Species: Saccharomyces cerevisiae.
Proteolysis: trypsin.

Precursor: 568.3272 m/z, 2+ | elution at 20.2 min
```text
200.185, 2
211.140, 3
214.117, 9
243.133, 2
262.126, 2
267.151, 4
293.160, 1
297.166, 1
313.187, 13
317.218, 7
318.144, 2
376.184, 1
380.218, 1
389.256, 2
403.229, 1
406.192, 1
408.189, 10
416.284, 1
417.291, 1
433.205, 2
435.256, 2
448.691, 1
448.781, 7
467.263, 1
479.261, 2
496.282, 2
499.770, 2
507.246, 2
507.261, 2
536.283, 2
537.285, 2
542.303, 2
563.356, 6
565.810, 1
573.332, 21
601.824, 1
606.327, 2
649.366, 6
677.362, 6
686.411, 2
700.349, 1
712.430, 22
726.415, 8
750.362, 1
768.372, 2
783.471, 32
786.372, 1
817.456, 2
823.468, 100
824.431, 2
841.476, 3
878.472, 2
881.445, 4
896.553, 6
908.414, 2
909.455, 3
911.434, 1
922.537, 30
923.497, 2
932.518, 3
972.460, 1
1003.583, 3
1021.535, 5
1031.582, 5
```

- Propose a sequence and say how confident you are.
  NVVPYFVGLK (secure)

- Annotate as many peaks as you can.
  b2+ (214.117); b3+ (313.187); y3+ (317.218); internal-PYF (408.189); y4+ (416.284); internal-VPYF (507.261); y5+ (563.356); internal-PYFVGL (677.362); y6+ (726.415); y7+ (823.468); y8+ (922.537)

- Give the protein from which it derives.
  Recyclin-1 (RCY1, P39531), residues 764 to 773.